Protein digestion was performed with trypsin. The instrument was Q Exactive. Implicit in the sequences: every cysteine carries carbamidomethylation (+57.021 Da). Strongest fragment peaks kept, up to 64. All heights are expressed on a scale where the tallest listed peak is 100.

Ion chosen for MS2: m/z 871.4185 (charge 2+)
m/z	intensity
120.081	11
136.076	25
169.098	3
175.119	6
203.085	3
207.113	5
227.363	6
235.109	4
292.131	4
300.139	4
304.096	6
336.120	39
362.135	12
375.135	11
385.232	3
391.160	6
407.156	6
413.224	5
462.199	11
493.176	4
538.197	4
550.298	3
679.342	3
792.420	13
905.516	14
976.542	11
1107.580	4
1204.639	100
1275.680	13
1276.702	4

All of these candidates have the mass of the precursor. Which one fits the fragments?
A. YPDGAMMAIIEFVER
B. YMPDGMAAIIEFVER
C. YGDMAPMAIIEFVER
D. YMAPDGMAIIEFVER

Which one? C, YGDMAPMAIIEFVER.

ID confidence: secure
Peak labels: 1204.639 -> y10 | 336.120 -> b3 | 136.076 -> Y immonium | 905.516 -> y7 | 792.420 -> y6 | 1275.680 -> y11 | 120.081 -> F immonium | 375.135 -> internal-GDMA | 976.542 -> y8 | 304.096 -> internal-GDM | 175.119 -> y1 | 413.224 -> internal-PMAI | 300.139 -> internal-MAP | 538.197 -> b5 | 1107.580 -> y9 | 679.342 -> y5 | 169.098 -> internal-AP | 550.298 -> y4 | 203.085 -> b2-H2O